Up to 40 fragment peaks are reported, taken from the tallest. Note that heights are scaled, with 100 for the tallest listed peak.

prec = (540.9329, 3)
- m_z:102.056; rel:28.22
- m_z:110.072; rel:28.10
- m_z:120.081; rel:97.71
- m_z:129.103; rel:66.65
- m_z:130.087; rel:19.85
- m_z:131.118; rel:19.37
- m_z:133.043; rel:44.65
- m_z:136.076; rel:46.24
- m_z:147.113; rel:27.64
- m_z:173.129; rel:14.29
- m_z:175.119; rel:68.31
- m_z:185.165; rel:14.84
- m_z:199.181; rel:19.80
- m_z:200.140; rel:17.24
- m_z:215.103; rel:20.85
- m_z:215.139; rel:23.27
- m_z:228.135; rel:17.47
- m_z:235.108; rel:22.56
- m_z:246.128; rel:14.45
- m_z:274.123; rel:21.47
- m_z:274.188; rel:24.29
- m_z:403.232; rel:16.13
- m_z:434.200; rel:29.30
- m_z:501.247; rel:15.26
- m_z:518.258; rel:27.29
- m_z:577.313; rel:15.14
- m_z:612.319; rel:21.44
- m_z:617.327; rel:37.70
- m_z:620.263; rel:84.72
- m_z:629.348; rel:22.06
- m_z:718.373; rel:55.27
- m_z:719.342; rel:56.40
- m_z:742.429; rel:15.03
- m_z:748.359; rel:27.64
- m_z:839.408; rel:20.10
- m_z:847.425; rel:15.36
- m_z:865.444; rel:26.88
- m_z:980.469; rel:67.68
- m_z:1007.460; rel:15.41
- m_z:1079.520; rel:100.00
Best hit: KLC[+57.0215]INIC[+57.0215]VGESGDR, probability 0.90
Precursor error: +0.6 ppm
Protein: Large ribosomal subunit protein uL5 (Tb09.160.5580, Q38EI9)
Residues: 23-36
Taxon: Trypanosoma brucei
Order taken from the database: K1-N5, G9-E10, S11-D13
Peak identities: 102.056 -> immonium E; 133.043 -> immonium C(cam); 175.119 -> y1; 434.200 -> y4; 501.247 -> internal LC[+57.0215]IN; 612.319 -> b5-NH3; 620.263 -> y6; 629.348 -> b5; 719.342 -> y7; 742.429 -> b6

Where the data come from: Organism of origin: Trypanosoma brucei. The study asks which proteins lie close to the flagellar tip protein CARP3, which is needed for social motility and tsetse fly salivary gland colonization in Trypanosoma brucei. Sample conditions: material: cells; time: bloodstream form. Proteins were proteolysed with trypsin. Analysis was carried out on Q Exactive. Charge deconvolution was applied to those fragments whose charge was readable.